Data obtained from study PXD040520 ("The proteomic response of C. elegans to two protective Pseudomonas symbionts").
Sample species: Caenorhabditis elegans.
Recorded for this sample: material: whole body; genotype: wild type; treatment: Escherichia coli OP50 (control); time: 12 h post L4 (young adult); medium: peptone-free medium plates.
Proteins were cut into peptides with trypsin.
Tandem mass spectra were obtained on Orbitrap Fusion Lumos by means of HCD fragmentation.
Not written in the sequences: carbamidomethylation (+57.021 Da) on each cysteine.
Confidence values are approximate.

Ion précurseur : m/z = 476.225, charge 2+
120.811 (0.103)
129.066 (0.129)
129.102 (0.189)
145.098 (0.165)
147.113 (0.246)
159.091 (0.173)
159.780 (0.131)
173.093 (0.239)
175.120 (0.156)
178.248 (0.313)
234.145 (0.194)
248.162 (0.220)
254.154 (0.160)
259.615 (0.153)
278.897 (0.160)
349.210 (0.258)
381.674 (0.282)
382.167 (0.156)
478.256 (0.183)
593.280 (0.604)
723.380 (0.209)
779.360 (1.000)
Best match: ATWDETTK
Certainty: 0.99
Other candidates: none in contention
Molecular formula: C41H62N10O16; Calculated mass: 950.4345 Da; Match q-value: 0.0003; Protein: Probable glutaryl-CoA dehydrogenase, mitochondrial (F54D5.7, Q20772); Position in protein: 167-174
Annotated peaks: 129.10 -> y1-H2O; 145.10 -> a2; 147.11 -> y1; 159.09 -> immonium W; 173.09 -> b2; 248.16 -> y2; 349.21 -> y3; 381.67 -> y6-NH3++; 478.26 -> y4; 593.28 -> y5; 779.36 -> y6